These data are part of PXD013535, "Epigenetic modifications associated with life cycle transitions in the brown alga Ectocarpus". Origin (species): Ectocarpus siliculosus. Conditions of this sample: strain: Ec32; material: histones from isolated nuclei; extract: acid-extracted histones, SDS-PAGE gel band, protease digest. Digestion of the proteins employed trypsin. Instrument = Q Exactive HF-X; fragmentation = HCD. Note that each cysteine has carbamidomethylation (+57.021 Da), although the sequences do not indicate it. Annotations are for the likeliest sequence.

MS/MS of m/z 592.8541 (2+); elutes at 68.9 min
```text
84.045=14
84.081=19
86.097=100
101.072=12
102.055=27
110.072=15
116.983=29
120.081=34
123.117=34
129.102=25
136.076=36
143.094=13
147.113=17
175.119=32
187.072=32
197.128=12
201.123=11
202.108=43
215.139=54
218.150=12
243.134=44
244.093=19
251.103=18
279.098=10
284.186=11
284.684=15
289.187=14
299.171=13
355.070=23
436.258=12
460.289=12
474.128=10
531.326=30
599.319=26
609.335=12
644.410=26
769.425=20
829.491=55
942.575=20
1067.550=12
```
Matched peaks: 175.119: y1, 460.289: y4, 531.326: y5, 644.410: y6, 829.491: y8, 942.575: y9, 243.134: b2, 102.055: a1, 215.139: a2, 299.171: internal IGQ, 84.045: E-H2O immonium, 86.097: L/I immonium, 101.072: Q immonium
Putative IDs:
1. ELIGQLAATIR [99%]
PTMs: none
Formula: C52H93N15O16
Explained intensity: 45%
Bond coverage: 6 of 10
From protein: Large ribosomal subunit protein uL6c (rpl6, D1J738)
Residues: 139-149
Organism: Ectocarpus siliculosus
Precursor neutral mass: 1183.694 Da